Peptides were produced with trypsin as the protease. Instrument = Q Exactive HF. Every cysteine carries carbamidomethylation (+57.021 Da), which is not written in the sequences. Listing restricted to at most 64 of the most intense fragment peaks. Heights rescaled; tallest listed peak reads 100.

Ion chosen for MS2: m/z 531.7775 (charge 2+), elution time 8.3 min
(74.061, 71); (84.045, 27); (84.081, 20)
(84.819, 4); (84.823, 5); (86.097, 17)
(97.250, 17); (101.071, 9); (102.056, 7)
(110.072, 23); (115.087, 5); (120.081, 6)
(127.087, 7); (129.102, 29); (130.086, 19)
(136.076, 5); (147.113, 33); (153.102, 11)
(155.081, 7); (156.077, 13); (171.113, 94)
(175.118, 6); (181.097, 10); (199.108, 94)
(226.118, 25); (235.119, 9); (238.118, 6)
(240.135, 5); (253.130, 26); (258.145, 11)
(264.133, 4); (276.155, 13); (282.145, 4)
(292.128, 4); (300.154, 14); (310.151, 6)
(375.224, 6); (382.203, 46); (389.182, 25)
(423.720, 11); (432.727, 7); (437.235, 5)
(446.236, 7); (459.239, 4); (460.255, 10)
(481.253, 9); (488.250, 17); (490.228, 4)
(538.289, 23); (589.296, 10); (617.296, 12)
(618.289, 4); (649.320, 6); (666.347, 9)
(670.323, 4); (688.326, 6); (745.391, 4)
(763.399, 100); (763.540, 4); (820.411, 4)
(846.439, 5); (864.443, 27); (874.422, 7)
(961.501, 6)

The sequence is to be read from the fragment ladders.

From precursor m/z 531.7775 and charge 2+, the neutral mass comes to 1061.540 Da.

The y ladder begins at 19.018 (water plus a proton) and is read from the C-terminus:
y1 147.113: +128.095 = K
y2 276.155: +129.042 = E
y3 375.224: +99.069 = V
y4 538.289: +163.065 = Y
y5 666.347: +128.058 = Q
y6 763.399: +97.052 = P
y7 864.443: +101.044 = T
y8 961.501: +97.058 = P
From the last y ion to the whole peptide (MH+): 101.05 = T

b-ion series, N-terminus onward, starting at 1.007 (a proton):
b2 199.108: +198.101 = a gap that may be P + T (this step gives no order)
b3 300.154: +101.046 = T
b(n) 688.326: +388.172 = a gap, not read here
MH+ minus water minus the last b ion: 356.21 = a gap, not read here

The sequence assigned to this spectrum is TPTPQYVEK, and its computed mass is 1061.539 Da.

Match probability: 99%
Labelled peaks: a1+ 74.061; E-H2O immonium 84.045; K-NH3 immonium 84.081; Q immonium 101.071; E immonium 102.056; y1-H2O+ 129.102; y1-NH3+ 130.086; Y immonium 136.076; y1+ 147.113; a2+ 171.113; b2-H2O+ 181.097; b2+ 199.108; internal PQ 226.118; y2-H2O+ 258.145; internal QY-CO 264.133; y2+ 276.155; b3-H2O+ 282.145; internal QY 292.128; b3+ 300.154; y3+ 375.224; y6++ 382.203; internal PQY 389.182; y7-H2O++ 423.720; y7++ 432.727; y8++ 481.253; internal PQYV 488.250; internal TPQY 490.228; y4+ 538.289; internal PQYVE 617.296; y5-NH3+ 649.320; y5+ 666.347; b6-H2O+ 670.323; b6+ 688.326; y6-H2O+ 745.391; y6+ 763.399; y7-H2O+ 846.439; y7+ 864.443; y8+ 961.501